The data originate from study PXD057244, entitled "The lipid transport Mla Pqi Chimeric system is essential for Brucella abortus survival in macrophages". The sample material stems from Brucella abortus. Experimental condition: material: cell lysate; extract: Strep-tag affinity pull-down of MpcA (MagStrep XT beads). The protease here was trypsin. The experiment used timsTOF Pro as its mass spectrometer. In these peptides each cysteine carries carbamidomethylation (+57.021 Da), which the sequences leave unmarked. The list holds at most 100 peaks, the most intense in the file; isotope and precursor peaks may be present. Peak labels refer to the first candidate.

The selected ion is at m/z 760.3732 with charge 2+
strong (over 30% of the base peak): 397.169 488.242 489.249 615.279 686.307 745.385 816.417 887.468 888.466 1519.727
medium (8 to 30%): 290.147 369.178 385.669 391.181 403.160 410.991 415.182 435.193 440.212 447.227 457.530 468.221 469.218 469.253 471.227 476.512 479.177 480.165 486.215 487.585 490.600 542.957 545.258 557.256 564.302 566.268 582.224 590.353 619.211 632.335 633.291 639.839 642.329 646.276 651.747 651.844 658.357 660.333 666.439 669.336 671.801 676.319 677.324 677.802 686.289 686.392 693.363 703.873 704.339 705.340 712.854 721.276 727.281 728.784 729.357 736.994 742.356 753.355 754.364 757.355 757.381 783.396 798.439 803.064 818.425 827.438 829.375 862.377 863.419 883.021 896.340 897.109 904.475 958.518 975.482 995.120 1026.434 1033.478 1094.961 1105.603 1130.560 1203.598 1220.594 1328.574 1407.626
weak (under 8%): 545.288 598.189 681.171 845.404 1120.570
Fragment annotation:
* 745.385 = y7
* 397.169 = b4-H2O
* 615.279 = b6-H2O
* 816.417 = y8
* 887.468 = y9
* 686.307 = b7-H2O
* 488.242 = y4
* 658.357 = y6
* 545.258 = y5
* 633.291 = b6
* 447.227 = int LDAF
* 415.182 = b4
* 486.215 = b5
* 1220.594 = y12
* 862.377 = b9
* 471.227 = y4-NH3
* 975.482 = b10
* 757.355 = b8-H2O
Best candidate: EGLDAFAASLGSPER
Estimated probability: 99%
Formula: C65H102N18O24; Calculated monoisotopic mass: 1518.7314 Da; Backbone bonds with an ion: 9 of 14; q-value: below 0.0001; Protein match: Hypothetical 3-oxoacyl-(Acyl-carrier-protein) reductase (BruAb2_0030, Q57A52); Position in protein: 42-56; Species: Brucella abortus; Observed mass: 1518.732 Da